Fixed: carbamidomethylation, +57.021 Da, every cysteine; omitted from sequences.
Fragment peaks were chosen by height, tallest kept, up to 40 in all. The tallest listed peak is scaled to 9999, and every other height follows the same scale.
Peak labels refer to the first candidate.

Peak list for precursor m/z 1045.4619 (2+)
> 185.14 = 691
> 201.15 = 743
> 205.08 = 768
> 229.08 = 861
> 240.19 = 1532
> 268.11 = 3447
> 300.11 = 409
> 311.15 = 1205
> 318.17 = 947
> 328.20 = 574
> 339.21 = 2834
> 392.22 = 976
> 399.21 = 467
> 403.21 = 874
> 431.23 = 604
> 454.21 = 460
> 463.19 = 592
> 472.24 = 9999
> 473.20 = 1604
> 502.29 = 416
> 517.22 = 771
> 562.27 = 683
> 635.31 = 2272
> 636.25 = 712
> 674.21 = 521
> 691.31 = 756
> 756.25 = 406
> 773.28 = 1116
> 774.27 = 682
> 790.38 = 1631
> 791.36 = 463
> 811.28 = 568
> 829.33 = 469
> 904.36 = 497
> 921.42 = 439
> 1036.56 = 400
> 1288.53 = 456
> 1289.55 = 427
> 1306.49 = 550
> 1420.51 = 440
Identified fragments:
205.08 y2
318.17 y3
472.24 y5
635.31 y6
229.08 b2
392.22 b3
463.19 b4
691.31 b6
790.38 b7
921.42 b8
300.11 y3-H2O
454.21 y5-H2O
674.21 b6-NH3
773.28 b7-NH3
904.36 b8-NH3
1306.49 b13-H2O
201.15 a2
1036.56 parent-H2O++
473.20 y5 isotope
636.25 y6 isotope
774.27 b7-NH3 isotope
791.36 b7 isotope
What it could be:
#1 DLYANNVMSGGTTMYPGIAD 0.99
Modifications: none
Formula: C89H136N22O32S2
Monoisotopic mass: 2088.9132 Da
Intensity explained: 62%
Termini: one end was not made by the enzyme
Residues whose order the peaks leave open: D1-L2, S9-M14, P16-G17, A19-D20

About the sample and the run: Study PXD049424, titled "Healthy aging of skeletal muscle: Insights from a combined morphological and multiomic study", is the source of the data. The biological source of the sample is Homo sapiens. Label-free proteomic profiling of healthy human skeletal muscle biopsies from two groups, to describe molecular differences in muscle under physiological conditions. The proteomes of the two groups were compared as part of a combined morphological, transcriptomic and proteomic study. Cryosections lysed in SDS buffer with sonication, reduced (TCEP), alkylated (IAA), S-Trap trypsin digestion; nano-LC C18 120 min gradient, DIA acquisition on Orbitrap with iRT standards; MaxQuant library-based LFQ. Recorded for this sample: material: skeletal muscle biopsy; clinical group: healthy (no neuromuscular disorder); extract: whole tissue protein lysate, tryptic digest. Peptides were generated by digestion with trypsin. Run on Orbitrap Fusion Lumos, fragmented with HCD. Expect fragment mass errors of up to 0.5 m/z.